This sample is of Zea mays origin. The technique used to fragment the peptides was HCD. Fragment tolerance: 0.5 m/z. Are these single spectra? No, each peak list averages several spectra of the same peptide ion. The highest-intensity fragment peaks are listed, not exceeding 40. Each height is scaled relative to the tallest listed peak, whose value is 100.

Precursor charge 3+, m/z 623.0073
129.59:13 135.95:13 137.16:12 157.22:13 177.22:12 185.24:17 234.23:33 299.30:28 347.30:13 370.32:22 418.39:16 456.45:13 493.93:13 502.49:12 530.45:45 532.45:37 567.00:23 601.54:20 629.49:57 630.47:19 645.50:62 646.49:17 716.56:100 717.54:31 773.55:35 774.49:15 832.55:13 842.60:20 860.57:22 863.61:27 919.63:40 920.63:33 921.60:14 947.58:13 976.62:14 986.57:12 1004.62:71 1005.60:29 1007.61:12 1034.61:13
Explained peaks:
| m/z | ion |
|---|---|
| 234.23 | y2 |
| 347.30 | y3 |
| 418.39 | y4 |
| 493.93 | b10-H2O(2+) |
| 530.45 | b4 |
| 532.45 | y5 |
| 629.49 | b5 |
| 630.47 | b5 iso1 |
| 645.50 | y6 |
| 646.49 | y6 iso1 |
| 716.56 | y7 or b6 |
| 773.55 | b7 |
| 774.49 | b7 iso1 |
| 832.55 | a8 |
| 842.60 | b8-H2O |
| 860.57 | b8 |
| 863.61 | y8 |
| 947.58 | b9 |
| 986.57 | b10-H2O |
| 1004.62 | b10 |
| 1005.60 | b10 iso1 |
| 1007.61 | y10 |
Match: RPYLVSGSSGFALNAISK
Posterior probability: 99%
Chemical formula: C84H135N23O25
Theoretical neutral mass: 1865.9999 Da
Intensity explained: 67%